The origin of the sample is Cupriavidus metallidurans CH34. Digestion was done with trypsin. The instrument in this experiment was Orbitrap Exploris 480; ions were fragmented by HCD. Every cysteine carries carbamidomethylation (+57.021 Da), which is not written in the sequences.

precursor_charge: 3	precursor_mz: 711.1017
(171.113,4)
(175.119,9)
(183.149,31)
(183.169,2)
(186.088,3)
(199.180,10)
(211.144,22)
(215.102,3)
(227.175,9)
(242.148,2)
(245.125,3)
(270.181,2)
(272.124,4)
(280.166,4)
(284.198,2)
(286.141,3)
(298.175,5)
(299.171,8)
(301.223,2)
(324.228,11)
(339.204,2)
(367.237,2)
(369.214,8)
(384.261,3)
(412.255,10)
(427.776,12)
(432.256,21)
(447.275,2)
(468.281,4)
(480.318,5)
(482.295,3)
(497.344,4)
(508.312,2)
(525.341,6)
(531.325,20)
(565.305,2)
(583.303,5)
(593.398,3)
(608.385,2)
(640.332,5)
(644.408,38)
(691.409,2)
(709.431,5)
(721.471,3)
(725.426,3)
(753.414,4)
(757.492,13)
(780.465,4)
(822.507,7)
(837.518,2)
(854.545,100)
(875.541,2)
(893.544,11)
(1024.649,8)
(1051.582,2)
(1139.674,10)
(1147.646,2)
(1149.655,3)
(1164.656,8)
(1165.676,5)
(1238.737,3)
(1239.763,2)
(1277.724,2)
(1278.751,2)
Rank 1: LLGQLPSLAVDGLPILVGLSR [0.99]
Mass error: +2.6 ppm
Share of listed intensity explained: 88%
Cleavages seen: 15 of 20
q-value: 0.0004
Protein's organism: Cupriavidus metallidurans
Interpreted peaks:
(171.113,4) LG internal
(175.119,9) y1
(183.149,31) LP-28 internal
(183.169,2) unassigned
(186.088,3) GQ internal
(199.180,10) a2
(211.144,22) LP internal
(215.102,3) VD internal
(227.175,9) b2
(242.148,2) QL internal
(245.125,3) y2-17
(270.181,2) LVG internal
(272.124,4) VDG internal
(280.166,4) LPS-18 internal
(284.198,2) b3
(286.141,3) AVD internal
(298.175,5) LPS internal
(299.171,8) LGQ internal
(301.223,2) unassigned
(324.228,11) LPI internal
(339.204,2) QLP internal
(367.237,2) unassigned
(369.214,8) PSLA internal
(384.261,3) a4
(412.255,10) b4
(427.776,12) y8(2+)
(432.256,21) y4
(447.275,2) unassigned
(468.281,4) PSLAV internal
(480.318,5) PILVG internal
(482.295,3) unassigned
(497.344,4) a5
(508.312,2) b5-17
(525.341,6) b5
(531.325,20) y5
(565.305,2) unassigned
(583.303,5) PSLAVD internal
(593.398,3) PILVGL internal
(608.385,2) unassigned
(640.332,5) unassigned
(644.408,38) y6
(691.409,2) b7-18
(709.431,5) unassigned
(721.471,3) unassigned
(725.426,3) unassigned
(753.414,4) unassigned
(757.492,13) y7
(780.465,4) unassigned
(822.507,7) b8
(837.518,2) y8-17
(854.545,100) y8
(875.541,2) b9-18
(893.544,11) b9
(1024.649,8) y10
(1051.582,2) unassigned
(1139.674,10) y11
(1147.646,2) unassigned
(1149.655,3) unassigned
(1164.656,8) b12
(1165.676,5) unassigned
(1238.737,3) y12
(1239.763,2) unassigned
(1277.724,2) unassigned
(1278.751,2) unassigned